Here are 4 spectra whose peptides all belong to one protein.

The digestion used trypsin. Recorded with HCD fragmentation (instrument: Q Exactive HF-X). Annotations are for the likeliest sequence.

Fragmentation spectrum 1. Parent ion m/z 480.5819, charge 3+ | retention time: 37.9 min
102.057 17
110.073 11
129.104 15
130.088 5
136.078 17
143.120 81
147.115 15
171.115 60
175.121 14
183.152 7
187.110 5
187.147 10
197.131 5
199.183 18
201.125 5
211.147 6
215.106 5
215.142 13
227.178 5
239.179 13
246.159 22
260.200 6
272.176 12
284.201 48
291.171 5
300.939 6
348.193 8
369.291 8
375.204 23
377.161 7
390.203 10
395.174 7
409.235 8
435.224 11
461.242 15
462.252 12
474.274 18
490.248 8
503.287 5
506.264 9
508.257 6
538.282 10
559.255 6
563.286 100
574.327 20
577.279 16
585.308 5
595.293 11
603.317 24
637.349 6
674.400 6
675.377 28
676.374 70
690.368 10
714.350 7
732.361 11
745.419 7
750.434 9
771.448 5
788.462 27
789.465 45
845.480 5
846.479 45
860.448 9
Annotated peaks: 175.121 = y1+, 246.159 = y2+, 375.204 = y3+, 474.274 = y4+, 603.317 = y5+, 732.361 = y6+, 395.174 = b3+, 508.257 = b4+, 595.293 = b5+, 585.308 = y5-H2O+, 714.350 = y6-H2O+, 377.161 = b3-H2O+, 490.248 = b4-H2O+, 577.279 = b5-H2O+, 690.368 = b6-H2O+, 102.057 = a1+, 110.073 = Imm-H
Candidate: EQHLSIEEVEAR [high]
Probably mixed in: IGLIGASGSGK, charge 2, m/z 480.29; its peaks: 147.115 = y1+, 171.115 = b2+, 284.201 = b3+, 291.171 = y3+, 348.193 = y4+, 435.224 = y5+, 506.264 = y6+, 563.286 = y7+, 676.374 = y8+, 846.479 = y10+

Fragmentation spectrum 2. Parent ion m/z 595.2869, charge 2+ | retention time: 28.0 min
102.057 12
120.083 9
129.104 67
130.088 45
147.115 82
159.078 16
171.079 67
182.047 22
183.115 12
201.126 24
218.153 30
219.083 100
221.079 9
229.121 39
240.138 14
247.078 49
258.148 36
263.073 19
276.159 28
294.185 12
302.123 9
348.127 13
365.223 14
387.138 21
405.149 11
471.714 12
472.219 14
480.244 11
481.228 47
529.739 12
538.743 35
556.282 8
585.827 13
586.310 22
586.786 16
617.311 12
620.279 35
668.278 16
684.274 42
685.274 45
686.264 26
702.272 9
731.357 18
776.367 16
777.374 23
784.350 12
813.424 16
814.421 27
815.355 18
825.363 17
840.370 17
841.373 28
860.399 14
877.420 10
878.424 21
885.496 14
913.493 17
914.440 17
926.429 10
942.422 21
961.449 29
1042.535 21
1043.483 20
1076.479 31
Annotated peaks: 147.115 = y1+, 294.185 = y2+, 365.223 = y3+, 617.311 = y5+, 731.357 = y6+, 860.399 = y7+, 961.449 = y8+, 481.228 = y8++, 1076.479 = y9+, 538.743 = y9++, 229.121 = b2+, 129.104 = y1-H2O+, 130.088 = y1-NH3+, 472.219 = y8-H2O++, 529.739 = y9-H2O++, 201.126 = a2+, 102.057 = Imm-E, 120.083 = Imm-F
Candidate: IDTENHDAFK [high]
Probably mixed in: DMTGVGM(+15.99)M(+15.99)DAK, charge 2, m/z 594.25; its peaks: 218.153 = y2+, 247.078 = b2+, 348.127 = b3+, 405.149 = b4+, 684.274 = y6+, 840.370 = y8+

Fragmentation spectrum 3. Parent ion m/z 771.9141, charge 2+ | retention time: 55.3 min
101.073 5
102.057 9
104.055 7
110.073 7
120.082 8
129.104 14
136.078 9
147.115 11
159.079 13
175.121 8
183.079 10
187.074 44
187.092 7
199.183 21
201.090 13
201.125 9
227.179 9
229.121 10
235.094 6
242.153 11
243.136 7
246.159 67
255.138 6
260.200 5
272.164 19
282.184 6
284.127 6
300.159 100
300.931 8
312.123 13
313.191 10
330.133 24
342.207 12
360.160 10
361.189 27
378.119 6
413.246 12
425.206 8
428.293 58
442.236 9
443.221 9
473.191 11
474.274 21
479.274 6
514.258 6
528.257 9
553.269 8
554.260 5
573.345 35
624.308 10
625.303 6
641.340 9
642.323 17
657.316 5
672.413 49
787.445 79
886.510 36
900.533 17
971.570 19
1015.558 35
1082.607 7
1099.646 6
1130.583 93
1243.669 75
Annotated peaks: 175.121 = y1+, 246.159 = y2+, 361.189 = y3+, 474.274 = y4+, 573.345 = y5+, 672.413 = y6+, 886.510 = y8+, 1015.558 = y9+, 1130.583 = y10+, 1243.669 = y11+, 187.074 = b2+, 300.159 = b3+, 413.246 = b4+, 657.316 = b6+, 159.079 = a2+, 272.164 = a3+, 199.183 = IL-CO internal, 201.125 = LD-CO internal, 227.179 = IL internal, 229.121 = LD internal, 342.207 = ILD internal, 473.191 = LDED internal, 102.057 = Imm-E
Candidate: DAILDEDVVVIDAR [fairly high]
Probably mixed in: EAELQAIPFDPAIK, charge 2, m/z 771.43; its peaks: 147.115 = y1+, 201.090 = b2+, 260.200 = y2+, 330.133 = b3+, 428.293 = y4+, 443.221 = b4+, 642.323 = b6+, 787.445 = y7+, 900.533 = y8+, 971.570 = y9+

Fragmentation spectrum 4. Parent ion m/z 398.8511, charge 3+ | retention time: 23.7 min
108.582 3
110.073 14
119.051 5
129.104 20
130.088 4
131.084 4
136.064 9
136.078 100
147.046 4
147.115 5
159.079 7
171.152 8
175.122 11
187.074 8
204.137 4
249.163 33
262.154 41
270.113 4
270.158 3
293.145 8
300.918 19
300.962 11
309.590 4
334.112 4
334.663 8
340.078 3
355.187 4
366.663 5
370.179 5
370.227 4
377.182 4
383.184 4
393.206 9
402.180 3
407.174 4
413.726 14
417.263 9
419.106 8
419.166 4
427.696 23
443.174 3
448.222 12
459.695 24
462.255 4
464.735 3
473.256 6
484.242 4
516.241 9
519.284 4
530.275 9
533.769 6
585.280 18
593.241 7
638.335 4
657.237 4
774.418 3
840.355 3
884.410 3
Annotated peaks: 175.122 = y1+, 262.154 = y2+, 377.182 = y3+, 448.222 = y4+, 585.280 = y5+, 293.145 = y5++, 366.663 = y6++, 402.180 = y7++, 459.695 = y8++, 516.241 = y9++, 334.663 = y6-CH4SO++, 427.696 = y8-CH4SO++, 484.242 = y9-CH4SO++, 249.163 = a2+, 159.079 = DA-CO internal, 187.074 = DA internal, 334.112 = DAM(+15.99) internal, 110.073 = Imm-H, 136.078 = Imm-Y
Candidate: YIDAM(+15.99)HADSR [high]

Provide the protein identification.
tRNA uridine(34) hydroxylase (trhO, A0A2R8A1M9, Carnobacterium divergens).

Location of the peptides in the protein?
YIDAMHADSR (60-69), IDTENHDAFK (77-86), DAILDEDVVVIDAR (122-135), EQHLSIEEVEAR (298-309).

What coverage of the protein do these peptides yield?
That is 46 of 321 residues, so 14%.